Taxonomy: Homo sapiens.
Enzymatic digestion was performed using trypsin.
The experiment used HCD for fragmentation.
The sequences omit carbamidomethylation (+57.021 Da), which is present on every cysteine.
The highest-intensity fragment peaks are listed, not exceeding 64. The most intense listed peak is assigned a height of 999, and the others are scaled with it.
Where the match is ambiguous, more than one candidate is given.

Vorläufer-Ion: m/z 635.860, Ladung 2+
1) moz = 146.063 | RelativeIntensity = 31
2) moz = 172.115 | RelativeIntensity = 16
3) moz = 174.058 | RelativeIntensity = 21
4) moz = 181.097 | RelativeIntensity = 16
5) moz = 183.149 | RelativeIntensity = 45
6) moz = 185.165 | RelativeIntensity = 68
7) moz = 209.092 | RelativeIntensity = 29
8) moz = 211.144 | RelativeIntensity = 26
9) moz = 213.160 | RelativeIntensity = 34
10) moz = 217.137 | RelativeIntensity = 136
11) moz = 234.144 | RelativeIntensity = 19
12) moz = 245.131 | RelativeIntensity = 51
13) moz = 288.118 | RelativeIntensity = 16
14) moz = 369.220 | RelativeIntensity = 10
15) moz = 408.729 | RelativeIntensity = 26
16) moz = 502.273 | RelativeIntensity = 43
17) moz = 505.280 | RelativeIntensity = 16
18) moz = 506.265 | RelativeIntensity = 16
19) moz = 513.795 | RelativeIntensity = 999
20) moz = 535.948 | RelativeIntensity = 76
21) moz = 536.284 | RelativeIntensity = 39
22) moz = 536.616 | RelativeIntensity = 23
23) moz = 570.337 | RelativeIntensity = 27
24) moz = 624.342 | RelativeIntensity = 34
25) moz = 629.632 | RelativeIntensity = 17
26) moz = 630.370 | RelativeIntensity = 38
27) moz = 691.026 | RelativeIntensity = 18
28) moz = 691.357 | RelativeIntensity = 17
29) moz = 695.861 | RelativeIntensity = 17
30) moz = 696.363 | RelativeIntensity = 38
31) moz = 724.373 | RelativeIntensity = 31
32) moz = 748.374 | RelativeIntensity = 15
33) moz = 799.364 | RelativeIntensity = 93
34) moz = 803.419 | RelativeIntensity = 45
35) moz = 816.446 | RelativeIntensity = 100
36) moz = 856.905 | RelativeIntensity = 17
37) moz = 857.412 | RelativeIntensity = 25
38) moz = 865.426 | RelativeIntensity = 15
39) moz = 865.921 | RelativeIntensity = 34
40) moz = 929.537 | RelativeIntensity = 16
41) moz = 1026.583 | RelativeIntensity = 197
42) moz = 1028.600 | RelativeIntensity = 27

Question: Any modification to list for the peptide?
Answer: No.

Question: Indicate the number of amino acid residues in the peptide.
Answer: Residues: 10.

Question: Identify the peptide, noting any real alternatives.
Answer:
1) MIPIWKQQAR | 0.99

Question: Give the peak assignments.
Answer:
183.15	IP-CO internal
211.14	IP internal
217.14	a2
245.13	b2
408.73	y6²⁺
502.27	y4
505.28	y8-NH3²⁺
513.80	y8²⁺
570.34	y9²⁺
630.37	y5
816.45	y6
929.54	y7
1026.58	y8

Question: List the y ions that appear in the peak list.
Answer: y4, y5, y6, y7, y8 and y9.

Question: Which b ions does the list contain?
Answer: b2.

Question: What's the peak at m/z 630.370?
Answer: Identity of m/z 630.370: y5 - the last 5 residues (KQQAR), charge 1+.

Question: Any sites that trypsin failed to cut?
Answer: No cut occurred after K6, so the count is 1.